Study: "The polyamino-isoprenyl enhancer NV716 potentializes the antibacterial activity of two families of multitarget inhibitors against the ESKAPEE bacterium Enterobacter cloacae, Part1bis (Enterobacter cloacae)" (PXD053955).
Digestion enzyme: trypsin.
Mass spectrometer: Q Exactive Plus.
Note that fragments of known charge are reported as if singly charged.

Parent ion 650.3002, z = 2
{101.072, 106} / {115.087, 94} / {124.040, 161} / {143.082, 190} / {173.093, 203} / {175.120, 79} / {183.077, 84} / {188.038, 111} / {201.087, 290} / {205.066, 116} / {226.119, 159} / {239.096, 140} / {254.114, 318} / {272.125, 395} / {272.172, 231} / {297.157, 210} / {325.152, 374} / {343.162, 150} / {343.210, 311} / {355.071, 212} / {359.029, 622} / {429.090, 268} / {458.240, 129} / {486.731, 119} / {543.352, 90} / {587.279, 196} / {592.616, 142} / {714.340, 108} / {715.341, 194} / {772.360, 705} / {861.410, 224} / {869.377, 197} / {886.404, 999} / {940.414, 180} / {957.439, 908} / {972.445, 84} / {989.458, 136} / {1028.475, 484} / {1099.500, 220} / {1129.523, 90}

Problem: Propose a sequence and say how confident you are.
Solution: EAAAANGQEDAPR
Confidence: near certain, 99%

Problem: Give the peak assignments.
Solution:
886.404 → y8
957.439 → y9
772.360 → y7
1028.475 → y10
272.125 → b3
325.152 → b4-H2O
254.114 → b3-H2O
343.210 → y3
201.087 → b2
272.172 → y2
173.093 → a2
869.377 → y8-NH3
587.279 → y5
715.341 → y6
143.082 → internal AA
940.414 → y9-NH3
343.162 → b4
458.240 → y4
101.072 → immonium Q
115.087 → internal AA-CO
183.077 → b2-H2O
175.120 → y1

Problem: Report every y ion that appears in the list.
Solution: y1, y2, y3, y4, y5, y6, y7, y8, y9 and y10.

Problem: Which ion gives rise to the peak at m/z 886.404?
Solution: m/z 886.404 represents y8, namely the last 8 residues (NGQEDAPR), charge 1+.

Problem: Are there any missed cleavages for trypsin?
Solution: No.